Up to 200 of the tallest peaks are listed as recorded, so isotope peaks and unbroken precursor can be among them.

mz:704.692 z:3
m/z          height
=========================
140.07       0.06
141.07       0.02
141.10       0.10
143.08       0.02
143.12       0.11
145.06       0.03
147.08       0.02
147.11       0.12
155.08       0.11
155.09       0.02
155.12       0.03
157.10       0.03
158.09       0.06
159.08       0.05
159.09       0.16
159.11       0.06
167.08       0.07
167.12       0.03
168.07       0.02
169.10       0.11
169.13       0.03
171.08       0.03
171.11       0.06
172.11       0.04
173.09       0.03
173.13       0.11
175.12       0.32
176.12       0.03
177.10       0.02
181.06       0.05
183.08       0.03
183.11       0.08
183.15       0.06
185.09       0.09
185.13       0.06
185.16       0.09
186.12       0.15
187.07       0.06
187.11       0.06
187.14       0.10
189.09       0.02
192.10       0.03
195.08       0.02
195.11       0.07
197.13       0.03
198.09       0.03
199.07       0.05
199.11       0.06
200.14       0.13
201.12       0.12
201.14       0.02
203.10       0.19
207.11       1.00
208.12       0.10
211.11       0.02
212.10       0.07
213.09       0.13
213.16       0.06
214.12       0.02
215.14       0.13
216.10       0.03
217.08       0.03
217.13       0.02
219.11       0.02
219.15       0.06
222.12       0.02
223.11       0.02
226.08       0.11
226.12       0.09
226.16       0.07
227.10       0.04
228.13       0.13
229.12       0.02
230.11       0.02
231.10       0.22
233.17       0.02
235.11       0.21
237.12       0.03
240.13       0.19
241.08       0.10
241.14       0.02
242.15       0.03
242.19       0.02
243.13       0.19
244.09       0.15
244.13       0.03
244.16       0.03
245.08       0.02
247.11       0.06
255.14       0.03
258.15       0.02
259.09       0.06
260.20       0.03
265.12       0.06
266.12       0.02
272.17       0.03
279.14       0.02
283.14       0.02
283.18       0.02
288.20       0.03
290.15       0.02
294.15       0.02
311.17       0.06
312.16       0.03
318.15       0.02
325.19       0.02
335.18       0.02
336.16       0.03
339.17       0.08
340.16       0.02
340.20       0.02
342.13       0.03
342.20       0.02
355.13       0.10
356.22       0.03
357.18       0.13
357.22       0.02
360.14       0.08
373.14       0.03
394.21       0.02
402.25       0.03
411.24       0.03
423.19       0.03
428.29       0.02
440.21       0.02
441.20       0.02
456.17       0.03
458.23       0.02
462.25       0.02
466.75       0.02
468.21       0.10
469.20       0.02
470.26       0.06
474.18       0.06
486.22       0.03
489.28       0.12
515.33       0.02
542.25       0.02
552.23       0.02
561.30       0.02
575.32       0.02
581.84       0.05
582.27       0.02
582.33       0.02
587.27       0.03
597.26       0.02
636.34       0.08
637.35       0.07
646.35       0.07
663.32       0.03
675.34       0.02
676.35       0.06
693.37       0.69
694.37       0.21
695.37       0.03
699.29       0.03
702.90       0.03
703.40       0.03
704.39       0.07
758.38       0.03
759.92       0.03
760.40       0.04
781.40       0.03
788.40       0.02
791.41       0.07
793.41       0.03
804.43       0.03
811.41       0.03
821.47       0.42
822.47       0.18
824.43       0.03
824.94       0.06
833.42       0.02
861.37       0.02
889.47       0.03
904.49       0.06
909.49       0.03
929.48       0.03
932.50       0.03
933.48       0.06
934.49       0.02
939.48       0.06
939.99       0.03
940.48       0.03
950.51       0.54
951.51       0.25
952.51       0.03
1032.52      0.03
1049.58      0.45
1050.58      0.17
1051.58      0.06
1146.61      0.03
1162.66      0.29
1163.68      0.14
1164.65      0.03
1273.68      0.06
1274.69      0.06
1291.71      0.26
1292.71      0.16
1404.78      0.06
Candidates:
#1 AYTEENLELVEKGFSNLR, high
Mods: none; Molecular formula: C93H146N24O32; Explained intensity: 68%; Backbone bonds with an ion: 16 of 17; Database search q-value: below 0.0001; Protein's organism: Equus caballus
Fragment matches: a2 (207.11), y6 (693.37), y8 (950.51), y9 (1049.58), y7 (821.47), y1 (175.12), y10 (1162.66), y11 (1291.71), y8 13C (951.51), internal-TE (231.10), b2 (235.11), y6 13C (694.37), internal-EK-H2O (240.13), internal-TE-CO (203.10), internal-LE (243.13), y7 13C (822.47), y9 13C (1050.58), y11 13C (1292.71), internal-KG (186.12), internal-EN (244.09), internal-ENL (357.18), internal-TE-H2O (213.09), internal-NL (228.13), internal-NL-CO (200.14), internal-LE-CO (215.14), internal-VE-CO (201.12), y4 (489.28), internal-EN-H2O (226.08), internal-EEN-H2O (355.13), a2 13C (208.12), internal-EE-H2O (241.08), internal-LV-CO (185.16), y5 (636.34), internal-ENL-H2O (339.17), internal-TEE (360.14), y5 13C (637.35), y11^2 (646.35), y8-NH3 (933.48), internal-EE (259.09), y9 13C2 (1051.58), y11-H2O (1273.68), internal-YT (265.12), internal-LV (213.16), y14^2 13C (824.94), y16^2 (939.48), internal-YT-H2O (247.11), y11-H2O 13C (1274.69), y6-NH3 (676.35), internal-NLEL (470.26), y12 (1404.78), y1-NH3 (158.09), internal-TEEN (474.18), y10^2 (581.84), y2 (288.20), internal-EEN (373.14), y7^2 (411.24), y8 13C2 (952.51), internal-EENL (486.22), b3 (336.16), internal-YT-CO (237.12), internal-TEE-H2O (342.13), y14^2 (824.43), y12^2 13C (703.40), internal-EN-CO (216.10), y13^2 (759.92), y16^2 13C2 (940.48), y8-H2O (932.50), y6 13C2 (695.37), y16^2 13C (939.99), y3 (402.25), y1 13C (176.12), y7-NH3 (804.43), y12^2 (702.90), internal-LEL (356.22), y8-NH3 13C (934.49), internal-VE-H2O (211.11), internal-VE (229.12), internal-EK (258.15), internal-VEK (357.22), internal-ELV (342.20), internal-YT 13C (266.12), y8-H2O^2 (466.75), internal-EK-H2O 13C (241.14), b3-H2O (318.15)

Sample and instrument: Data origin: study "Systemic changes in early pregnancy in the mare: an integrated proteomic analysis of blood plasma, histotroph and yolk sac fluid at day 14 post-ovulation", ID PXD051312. The sample was obtained from Equus caballus. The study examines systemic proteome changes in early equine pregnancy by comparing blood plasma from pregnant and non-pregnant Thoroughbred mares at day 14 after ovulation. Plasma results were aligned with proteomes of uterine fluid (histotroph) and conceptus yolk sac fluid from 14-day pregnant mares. Peptides were produced with trypsin as the protease. Fragmentation mode: HCD.